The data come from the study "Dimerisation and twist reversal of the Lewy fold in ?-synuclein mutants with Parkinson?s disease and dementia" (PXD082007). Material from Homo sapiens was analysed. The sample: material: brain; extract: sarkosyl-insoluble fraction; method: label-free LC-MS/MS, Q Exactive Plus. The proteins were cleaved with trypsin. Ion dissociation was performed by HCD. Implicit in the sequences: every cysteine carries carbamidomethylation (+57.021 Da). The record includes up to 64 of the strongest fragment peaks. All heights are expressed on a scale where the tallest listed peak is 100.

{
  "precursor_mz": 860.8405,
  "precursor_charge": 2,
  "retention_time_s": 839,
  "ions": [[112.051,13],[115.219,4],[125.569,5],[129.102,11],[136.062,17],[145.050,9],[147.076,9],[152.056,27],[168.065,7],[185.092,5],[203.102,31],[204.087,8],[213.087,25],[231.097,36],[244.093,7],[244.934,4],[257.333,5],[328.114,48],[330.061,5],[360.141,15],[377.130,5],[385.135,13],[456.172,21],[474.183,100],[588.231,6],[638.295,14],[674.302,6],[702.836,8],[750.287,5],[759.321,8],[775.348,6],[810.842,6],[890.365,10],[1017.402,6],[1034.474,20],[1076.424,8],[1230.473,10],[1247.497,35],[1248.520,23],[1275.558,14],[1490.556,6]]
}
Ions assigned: 147.076 y2 +GA, 377.130 y4 +DD, 474.183 y5 +P, 588.231 y6 +N, 231.097 b2 +TE, 360.141 b3 +E, 674.302 b6 +EGK, 775.348 b7 +T, 890.365 b8 +D, 1076.424 b10 +GE, 1247.497 b12 +GN, 244.093 y3-H2O, 456.172 y5-H2O, 213.087 b2-H2O, 1230.473 b12-NH3, 203.102 a2, 328.114 int(PDD), 385.135 int(PDDG)
Putative peptide: TEEEGKTDGEGNPDDGA - 99%
Modified residues: none | Formula: C66H101N19O35 | Calculated monoisotopic mass: 1719.6707 Da | Explained intensity: 63% | Bonds covered: 10 of 16 | From protein: Sodium channel regulatory subunit beta-2 (SCN2B, O60939) | Protein positions: 198-214 | Organism: Homo sapiens | Peptide ends: one end was not made by the enzyme